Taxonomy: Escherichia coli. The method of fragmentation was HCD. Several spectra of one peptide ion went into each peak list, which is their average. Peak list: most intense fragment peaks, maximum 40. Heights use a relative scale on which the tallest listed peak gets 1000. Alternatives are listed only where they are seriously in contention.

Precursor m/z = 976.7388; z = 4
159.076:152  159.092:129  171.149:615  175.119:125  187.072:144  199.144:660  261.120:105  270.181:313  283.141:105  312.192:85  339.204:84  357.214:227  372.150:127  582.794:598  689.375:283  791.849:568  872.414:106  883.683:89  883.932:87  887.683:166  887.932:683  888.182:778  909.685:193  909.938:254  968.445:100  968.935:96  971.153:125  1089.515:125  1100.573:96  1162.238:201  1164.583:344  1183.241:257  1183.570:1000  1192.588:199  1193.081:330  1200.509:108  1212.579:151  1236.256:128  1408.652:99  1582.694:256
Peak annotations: 175.12 [y1 +R], 689.38 [y6], 1164.58 [y10], 582.79 [y10(2+)], 1408.65 [y12 +ED], 1183.24 [y32(3+)], 199.14 [b2 +VV], 270.18 [b3 +A], 357.21 [b4 +S], 1100.57 [y10-CH4SO], 339.20 [b4-H2O], 171.15 [a2], 283.14 [internal PGQ], 159.09 [W immonium], 1183.57 [y32(3+)+i]
Best candidate: VVASPGQGQQFEIQASKVEVAGWVEDPNTYPM[+15.9949]AAKR
Chance of being right: 60%